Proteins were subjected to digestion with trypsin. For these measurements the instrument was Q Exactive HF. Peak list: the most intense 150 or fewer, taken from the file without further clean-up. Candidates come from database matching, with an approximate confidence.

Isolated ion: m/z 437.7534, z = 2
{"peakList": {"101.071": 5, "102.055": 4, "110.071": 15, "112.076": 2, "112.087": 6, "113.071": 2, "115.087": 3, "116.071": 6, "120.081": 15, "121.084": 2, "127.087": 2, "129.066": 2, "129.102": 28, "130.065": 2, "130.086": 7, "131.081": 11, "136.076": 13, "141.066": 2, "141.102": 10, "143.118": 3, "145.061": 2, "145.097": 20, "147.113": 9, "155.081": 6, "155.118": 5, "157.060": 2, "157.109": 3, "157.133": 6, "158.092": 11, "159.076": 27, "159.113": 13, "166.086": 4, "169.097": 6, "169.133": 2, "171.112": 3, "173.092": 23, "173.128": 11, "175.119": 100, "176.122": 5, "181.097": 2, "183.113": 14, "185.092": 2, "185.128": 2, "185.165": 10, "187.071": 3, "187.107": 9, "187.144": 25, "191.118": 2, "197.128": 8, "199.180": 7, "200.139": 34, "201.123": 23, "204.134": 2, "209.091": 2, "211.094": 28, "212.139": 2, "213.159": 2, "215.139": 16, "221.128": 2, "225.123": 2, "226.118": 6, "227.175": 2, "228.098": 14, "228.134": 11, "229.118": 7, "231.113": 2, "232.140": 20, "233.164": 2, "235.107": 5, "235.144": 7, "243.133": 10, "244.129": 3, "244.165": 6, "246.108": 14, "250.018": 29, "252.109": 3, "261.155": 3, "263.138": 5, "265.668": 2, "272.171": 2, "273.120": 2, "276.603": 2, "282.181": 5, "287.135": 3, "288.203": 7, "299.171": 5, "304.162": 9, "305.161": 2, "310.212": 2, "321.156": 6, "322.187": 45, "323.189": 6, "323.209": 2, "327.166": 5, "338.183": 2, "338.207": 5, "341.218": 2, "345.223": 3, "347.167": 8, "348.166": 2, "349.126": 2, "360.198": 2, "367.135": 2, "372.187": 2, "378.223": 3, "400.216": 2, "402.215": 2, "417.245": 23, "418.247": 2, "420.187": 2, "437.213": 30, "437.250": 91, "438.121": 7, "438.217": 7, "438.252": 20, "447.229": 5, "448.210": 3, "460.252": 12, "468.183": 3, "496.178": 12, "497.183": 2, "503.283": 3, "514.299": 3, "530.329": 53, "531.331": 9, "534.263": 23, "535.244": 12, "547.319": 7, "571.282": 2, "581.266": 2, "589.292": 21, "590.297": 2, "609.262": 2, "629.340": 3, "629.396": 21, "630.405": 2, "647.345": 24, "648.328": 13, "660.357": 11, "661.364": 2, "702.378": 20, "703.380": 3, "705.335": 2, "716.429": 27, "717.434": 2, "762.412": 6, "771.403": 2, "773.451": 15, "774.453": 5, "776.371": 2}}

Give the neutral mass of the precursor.
873.492 Da, calculated as (m/z − 1.00728) × 2.

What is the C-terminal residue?
Arginine (R)

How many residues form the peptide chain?
A total of 8 residues.

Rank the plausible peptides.
TGSVLIER, probability 0.99

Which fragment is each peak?
175.119 y1+
304.162 y2+
417.245 y3+
530.329 y4+
265.668 y4++
629.396 y5+
716.429 y6+
773.451 y7+
159.076 b2+
246.108 b3+
157.109 y1-H2O+
158.092 y1-NH3+
287.135 y2-NH3+
400.216 y3-NH3+
378.223 y7-H2O++
141.066 b2-H2O+
228.098 b3-H2O+
327.166 b4-H2O+
131.081 a2+
226.118 internal GSV-H2O
244.129 internal GSV
102.055 imm. E
112.087 imm. R-NH3
176.122 y1+ isotope
418.247 y3+ isotope
531.331 y4+ isotope
630.405 y5+ isotope
717.434 y6+ isotope
774.453 y7+ isotope

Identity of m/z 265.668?
The m/z 265.668 peak is y4++, meaning the last 4 residues (LIER), charge 2+.